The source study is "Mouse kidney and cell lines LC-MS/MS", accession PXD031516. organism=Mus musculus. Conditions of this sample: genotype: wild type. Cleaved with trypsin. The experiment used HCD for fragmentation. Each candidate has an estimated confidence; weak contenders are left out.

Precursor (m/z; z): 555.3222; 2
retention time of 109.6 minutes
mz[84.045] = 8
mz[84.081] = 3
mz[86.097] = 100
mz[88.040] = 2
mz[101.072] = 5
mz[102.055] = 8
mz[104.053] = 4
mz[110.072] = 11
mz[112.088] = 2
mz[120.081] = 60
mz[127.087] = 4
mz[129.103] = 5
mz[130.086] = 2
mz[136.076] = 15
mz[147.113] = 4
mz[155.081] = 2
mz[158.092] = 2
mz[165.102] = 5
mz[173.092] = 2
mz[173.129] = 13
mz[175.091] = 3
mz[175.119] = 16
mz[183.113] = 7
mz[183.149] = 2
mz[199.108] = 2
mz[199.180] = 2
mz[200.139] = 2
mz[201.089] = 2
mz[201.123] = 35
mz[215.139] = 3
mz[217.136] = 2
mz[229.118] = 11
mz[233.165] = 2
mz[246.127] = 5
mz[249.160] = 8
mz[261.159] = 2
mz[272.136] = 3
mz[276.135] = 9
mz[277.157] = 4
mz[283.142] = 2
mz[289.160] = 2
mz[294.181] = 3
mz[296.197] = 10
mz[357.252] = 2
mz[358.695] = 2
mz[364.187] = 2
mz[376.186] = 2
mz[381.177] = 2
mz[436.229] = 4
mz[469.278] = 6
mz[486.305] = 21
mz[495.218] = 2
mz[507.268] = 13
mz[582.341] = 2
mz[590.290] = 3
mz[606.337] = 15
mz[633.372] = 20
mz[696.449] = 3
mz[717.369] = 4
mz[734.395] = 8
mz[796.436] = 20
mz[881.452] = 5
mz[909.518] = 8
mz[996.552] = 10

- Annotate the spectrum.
  175.12 = y(1) +R, 486.31 = y(4) +PTL, 633.37 = y(5) +F, 796.44 = y(6) +Y, 909.52 = y(7) +L, 996.55 = y(8) +S, 201.12 = b(2) +IS, 158.09 = y(1)-NH3, 469.28 = y(4)-NH3, 183.11 = b(2)-H2O, 296.20 = b(3)-H2O, 173.13 = a(2), 199.11 = internal PT, 215.14 = internal TL, 249.16 = internal LY-CO, 277.16 = internal LY, 364.19 = internal SLY, 86.10 = imm. L/I, 112.09 = imm. R-NH3, 120.08 = imm. F, 136.08 = imm. Y

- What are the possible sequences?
  1. ISLYFPTLR (confidence 99%)
Probably co-isolated: DLFQVAFNR, 2+, precursor 555.29. Ions: 229.12 = b(2), 289.16 = y(2), 376.19 = b(3), 436.23 = y(3), 507.27 = y(4), 606.34 = y(5), 734.40 = y(6)